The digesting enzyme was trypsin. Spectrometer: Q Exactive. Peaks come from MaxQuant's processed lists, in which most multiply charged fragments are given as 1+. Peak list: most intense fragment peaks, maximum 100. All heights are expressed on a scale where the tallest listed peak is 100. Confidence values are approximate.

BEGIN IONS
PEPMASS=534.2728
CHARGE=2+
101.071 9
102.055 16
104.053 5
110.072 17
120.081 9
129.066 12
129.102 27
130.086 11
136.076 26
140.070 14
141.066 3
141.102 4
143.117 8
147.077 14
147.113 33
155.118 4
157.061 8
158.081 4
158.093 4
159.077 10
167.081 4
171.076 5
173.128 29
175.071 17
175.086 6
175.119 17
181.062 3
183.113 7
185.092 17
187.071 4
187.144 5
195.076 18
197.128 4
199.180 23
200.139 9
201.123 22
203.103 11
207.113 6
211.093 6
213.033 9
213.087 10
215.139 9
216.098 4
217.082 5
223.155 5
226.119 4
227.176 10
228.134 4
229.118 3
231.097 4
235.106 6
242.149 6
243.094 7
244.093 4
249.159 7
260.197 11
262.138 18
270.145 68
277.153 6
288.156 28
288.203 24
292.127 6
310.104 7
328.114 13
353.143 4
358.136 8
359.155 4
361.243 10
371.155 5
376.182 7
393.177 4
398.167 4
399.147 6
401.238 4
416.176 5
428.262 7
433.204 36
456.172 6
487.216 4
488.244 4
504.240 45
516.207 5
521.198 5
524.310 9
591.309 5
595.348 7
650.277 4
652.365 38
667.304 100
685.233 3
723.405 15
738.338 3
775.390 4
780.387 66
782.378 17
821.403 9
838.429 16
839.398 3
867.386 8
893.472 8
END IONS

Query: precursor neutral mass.
A neutral mass of 1066.531 Da follows from (m/z − 1.00728) × 2.

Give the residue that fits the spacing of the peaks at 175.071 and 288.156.
Measured gap 113.085 versus residue mass 113.084: a match to leucine or isoleucine (L/I).

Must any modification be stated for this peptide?
The answer is no.

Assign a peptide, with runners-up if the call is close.
SSIIYAGNDK (prob. 0.99)

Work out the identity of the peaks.
* 667.304 = y6
* 270.145 = b3-H2O
* 780.387 = y7
* 504.240 = y5
* 433.204 = y4
* 147.113 = y1
* 173.128 = internal-SI-CO
* 288.156 = b3
* 129.102 = y1-H2O
* 136.076 = immonium Y
* 199.180 = internal-II-CO
* 201.123 = internal-SI
* 262.138 = y2
* 175.071 = b2
* 147.077 = a2
* 129.066 = internal-AG
* 130.086 = y1-NH3
* 227.176 = internal-II
* 101.071 = internal-AG-CO
* 893.472 = y8
* 157.061 = b2-H2O
* 358.136 = internal-AGND
* 249.159 = internal-IY-CO
* 376.182 = y3
* 183.113 = internal-SI-H2O
* 292.127 = internal-YAG
* 235.106 = internal-YA
* 277.153 = internal-IY
* 207.113 = internal-YA-CO
* 416.176 = y4-NH3
* 487.216 = y5-NH3
* 401.238 = b4
* 359.155 = y3-NH3
* 650.277 = y6-NH3

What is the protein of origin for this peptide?
Neuronal growth regulator 1 (negr1, A0A8M3B3I9), residues 74 to 83.

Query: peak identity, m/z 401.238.
That's b4 at m/z 401.238, in other words the first 4 residues (SSII), charge 1+.

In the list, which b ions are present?
b2, b3 and b4.